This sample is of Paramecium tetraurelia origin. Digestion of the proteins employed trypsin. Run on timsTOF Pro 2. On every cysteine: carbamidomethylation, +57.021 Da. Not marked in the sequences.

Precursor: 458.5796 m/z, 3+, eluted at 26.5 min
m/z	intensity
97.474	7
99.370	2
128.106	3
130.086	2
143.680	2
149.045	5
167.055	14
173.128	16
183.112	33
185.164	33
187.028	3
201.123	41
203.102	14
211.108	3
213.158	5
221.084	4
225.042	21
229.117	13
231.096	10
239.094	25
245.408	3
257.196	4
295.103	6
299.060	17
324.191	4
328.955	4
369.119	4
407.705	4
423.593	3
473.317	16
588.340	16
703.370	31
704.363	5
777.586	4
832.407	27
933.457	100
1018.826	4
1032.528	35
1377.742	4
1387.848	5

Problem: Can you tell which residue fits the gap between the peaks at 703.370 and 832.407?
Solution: Delta = 129.037; match: glutamate (E) (residue mass 129.043).

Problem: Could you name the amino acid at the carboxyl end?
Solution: That is lysine (K).

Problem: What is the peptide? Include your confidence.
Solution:
1. EVIVTEDDGIRK (almost certain)

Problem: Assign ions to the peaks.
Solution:
- y_1-17, 130.086
- int VI-28, 185.164
- a_2, 201.123
- int TE-28, 203.102
- b_2-18, 211.108
- int VI, 213.158
- b_2, 229.117
- int TE, 231.096
- b_3-18, 324.191
- y_7-18^2, 407.705
- y_4, 473.317
- y_5, 588.340
- y_6, 703.370
- y_7, 832.407
- y_8, 933.457
- y_9, 1032.528

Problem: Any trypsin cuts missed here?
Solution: The enzyme failed to cut after R11, giving a count of 1.

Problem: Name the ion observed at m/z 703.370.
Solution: Identity of m/z 703.370: y_6 - the last 6 residues (DDGIRK), charge 1+.